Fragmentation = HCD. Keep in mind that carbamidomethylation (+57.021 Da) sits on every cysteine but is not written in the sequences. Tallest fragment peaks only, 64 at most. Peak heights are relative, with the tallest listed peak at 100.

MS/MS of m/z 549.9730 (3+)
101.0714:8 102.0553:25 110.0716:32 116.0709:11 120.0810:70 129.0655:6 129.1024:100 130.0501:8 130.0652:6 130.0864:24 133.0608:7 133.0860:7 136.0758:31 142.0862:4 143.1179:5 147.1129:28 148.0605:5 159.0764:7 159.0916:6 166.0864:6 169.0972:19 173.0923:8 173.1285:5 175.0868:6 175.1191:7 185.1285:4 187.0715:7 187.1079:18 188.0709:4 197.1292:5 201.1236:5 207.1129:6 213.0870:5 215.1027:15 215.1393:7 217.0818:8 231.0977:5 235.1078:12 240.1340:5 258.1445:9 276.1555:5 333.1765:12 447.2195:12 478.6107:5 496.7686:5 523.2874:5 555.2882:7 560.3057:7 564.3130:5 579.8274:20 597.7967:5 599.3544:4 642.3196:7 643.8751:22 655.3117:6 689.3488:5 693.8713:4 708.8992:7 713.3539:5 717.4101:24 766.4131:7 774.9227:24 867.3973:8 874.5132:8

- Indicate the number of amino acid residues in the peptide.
  Residue count: 14.

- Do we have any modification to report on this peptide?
  Negative.

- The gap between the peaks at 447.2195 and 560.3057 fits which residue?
  Observed difference: 113.0862. Matching residue: leucine or isoleucine (L/I). Residue mass: 113.0841.

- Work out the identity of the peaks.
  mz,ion
147.1129,y1
276.1555,y2
333.1765,y3
447.2195,y4
560.3057,y5
689.3488,y6
523.2874,y9++
579.8274,y10++
643.8751,y11++
717.4101,y12++
478.6107,y12+++
774.9227,y13++
215.1027,b2
129.1024,y1-H2O
130.0864,y1-NH3
258.1445,y2-H2O
708.8992,y12-NH3++
766.4131,y13-NH3++
187.1079,a2
159.0764,GE-CO internal
173.1285,TV-CO internal
187.0715,GE internal
201.1236,TV internal
102.0553,imm(E)
120.0810,imm(F)

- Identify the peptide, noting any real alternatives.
  VDFKIRTVEINGEK (99%)